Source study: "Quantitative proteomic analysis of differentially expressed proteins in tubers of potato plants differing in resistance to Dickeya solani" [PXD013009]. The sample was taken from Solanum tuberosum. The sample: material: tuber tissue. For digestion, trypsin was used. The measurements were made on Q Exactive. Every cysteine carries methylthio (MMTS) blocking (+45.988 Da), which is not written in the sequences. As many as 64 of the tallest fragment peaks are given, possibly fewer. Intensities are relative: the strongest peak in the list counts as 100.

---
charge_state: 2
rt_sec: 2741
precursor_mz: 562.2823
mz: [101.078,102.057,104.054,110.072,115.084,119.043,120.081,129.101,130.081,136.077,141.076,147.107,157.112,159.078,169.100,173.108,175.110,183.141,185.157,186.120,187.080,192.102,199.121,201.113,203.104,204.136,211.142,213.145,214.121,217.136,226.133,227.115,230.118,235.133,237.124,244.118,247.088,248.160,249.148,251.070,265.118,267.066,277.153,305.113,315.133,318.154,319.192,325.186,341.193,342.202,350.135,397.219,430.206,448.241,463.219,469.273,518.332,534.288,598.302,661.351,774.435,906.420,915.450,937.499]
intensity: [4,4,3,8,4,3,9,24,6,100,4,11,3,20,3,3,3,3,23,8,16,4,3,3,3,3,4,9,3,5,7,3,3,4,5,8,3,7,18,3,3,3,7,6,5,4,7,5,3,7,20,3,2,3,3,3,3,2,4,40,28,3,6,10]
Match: DAYLVNEATK
Confidence: probable
PTMs: none; Elemental formula: C49H78N12O18; Order not fixed by the main ion series: D1-A2, V5-N6, E7-A8, T9-K10
Ions assigned:
129.10,y1-H2O
136.08,immonium Y
159.08,a2
248.16,y2
277.15,int(YL)
315.13,int(NEA)
350.14,b3
448.24,y4
463.22,b4
661.35,y6
774.44,y7
937.50,y8